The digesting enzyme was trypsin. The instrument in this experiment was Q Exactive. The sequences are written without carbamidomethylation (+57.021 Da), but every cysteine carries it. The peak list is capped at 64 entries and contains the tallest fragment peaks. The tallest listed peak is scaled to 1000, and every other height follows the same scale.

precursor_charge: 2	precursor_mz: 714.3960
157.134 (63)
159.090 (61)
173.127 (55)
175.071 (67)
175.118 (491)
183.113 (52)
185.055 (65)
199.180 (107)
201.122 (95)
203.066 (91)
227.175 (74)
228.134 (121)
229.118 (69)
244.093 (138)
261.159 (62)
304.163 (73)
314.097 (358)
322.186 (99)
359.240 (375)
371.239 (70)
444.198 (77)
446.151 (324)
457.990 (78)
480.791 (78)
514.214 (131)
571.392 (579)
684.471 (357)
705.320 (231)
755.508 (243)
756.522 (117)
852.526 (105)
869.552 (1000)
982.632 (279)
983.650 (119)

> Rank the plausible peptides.
1. DSENINAILVAIR: 99%

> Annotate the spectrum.
175.118 y(1); 359.240 y(3); 571.392 y(5); 684.471 y(6); 755.508 y(7); 869.552 y(8); 982.632 y(9); 203.066 b(2); 446.151 b(4); 852.526 y(8)-NH3; 185.055 b(2)-H2O; 314.097 b(3)-H2O; 175.071 a(2); 199.180 int IL-CO; 227.175 int IL; 228.134 int NI; 244.093 int EN

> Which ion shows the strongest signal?
m/z 869.552 is identified as y(8), representing the last 8 residues (NAILVAIR), charge 1+.

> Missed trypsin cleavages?
None.